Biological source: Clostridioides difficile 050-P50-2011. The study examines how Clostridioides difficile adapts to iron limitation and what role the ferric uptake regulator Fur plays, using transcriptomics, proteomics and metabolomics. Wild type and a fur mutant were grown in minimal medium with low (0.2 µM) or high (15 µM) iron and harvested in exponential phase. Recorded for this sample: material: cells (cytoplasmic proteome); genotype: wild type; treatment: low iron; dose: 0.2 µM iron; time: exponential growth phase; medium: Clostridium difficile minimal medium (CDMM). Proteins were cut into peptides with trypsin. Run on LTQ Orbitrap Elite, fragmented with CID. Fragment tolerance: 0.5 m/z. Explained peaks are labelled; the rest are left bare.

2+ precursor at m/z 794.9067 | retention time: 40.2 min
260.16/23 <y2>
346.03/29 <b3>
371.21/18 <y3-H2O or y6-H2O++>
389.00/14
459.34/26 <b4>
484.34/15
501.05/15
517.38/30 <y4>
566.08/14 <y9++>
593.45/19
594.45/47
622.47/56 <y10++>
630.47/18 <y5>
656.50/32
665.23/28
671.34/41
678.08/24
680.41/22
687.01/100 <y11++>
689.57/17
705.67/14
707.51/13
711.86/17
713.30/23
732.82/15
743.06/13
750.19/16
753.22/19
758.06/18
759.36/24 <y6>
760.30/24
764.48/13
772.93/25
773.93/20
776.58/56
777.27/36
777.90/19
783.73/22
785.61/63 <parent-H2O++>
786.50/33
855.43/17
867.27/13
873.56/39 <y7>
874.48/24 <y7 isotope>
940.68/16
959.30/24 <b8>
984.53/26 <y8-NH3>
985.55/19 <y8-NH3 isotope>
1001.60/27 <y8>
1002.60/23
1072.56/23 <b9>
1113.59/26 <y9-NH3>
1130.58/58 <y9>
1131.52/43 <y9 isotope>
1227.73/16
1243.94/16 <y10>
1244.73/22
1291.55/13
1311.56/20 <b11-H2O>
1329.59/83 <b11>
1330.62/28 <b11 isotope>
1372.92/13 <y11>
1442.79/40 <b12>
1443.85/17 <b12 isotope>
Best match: SEEIEQNELKEIK
Chance of being right: 0.99
Mods: none
Molecular formula: C67H113N17O27
Mass error: -0.2 ppm
Bond coverage: 10 of 12
Order taken from the database: S1-E2, K10-E11